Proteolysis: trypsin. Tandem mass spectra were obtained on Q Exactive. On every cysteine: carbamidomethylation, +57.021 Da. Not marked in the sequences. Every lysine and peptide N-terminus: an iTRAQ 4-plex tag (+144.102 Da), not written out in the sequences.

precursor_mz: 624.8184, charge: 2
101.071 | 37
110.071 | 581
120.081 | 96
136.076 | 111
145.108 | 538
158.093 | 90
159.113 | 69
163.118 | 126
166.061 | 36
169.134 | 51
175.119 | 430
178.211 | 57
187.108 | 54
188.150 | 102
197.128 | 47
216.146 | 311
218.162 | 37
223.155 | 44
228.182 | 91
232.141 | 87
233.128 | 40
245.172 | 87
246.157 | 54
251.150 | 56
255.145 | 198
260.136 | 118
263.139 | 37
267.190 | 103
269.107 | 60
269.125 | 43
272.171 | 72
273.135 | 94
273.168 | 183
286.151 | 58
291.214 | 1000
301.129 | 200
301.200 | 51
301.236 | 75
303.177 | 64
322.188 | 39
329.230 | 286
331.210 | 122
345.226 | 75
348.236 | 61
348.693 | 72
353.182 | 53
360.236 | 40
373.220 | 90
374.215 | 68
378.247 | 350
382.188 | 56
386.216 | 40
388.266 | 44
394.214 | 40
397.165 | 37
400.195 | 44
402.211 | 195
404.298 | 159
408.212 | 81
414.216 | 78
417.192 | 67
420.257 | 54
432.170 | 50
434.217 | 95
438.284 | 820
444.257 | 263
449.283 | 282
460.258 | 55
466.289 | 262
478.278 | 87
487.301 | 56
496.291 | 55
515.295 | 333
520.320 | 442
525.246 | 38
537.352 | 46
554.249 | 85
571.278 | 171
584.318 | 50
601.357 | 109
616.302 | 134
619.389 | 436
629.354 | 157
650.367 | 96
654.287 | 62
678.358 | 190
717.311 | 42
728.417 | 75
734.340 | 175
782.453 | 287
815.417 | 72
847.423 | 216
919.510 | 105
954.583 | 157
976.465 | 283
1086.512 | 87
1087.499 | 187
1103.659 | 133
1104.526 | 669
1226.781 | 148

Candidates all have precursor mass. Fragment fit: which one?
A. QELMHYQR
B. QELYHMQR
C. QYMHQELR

B (QELYHMQR). Matched fragment ions of the b and y series: 8 for A, 13 for B and 3 for C.

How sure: confident
Identified fragments: immonium Q (101.071); immonium H (110.071); immonium Y (136.076); cleaved tag (145.108); y1-NH3 (158.093); y1 (175.119); a1 (245.172); b1 (273.168); y2-NH3 (286.151); y2 (303.177); a2 (374.215); int. HMQ (397.165); b2 (402.211); b5 2+ (408.212); int. LYH (414.216); y3-NH3 (417.192); int. YHM (432.170); y3 (434.217); a3 (487.301); b3 (515.295); y4-NH3 (554.249); y4 (571.278); p-NH3 2+ (616.302); a4 (650.367); b4 (678.358); y5-NH3 (717.311); y5 (734.340); b5 (815.417); y6 (847.423); y7 (976.465)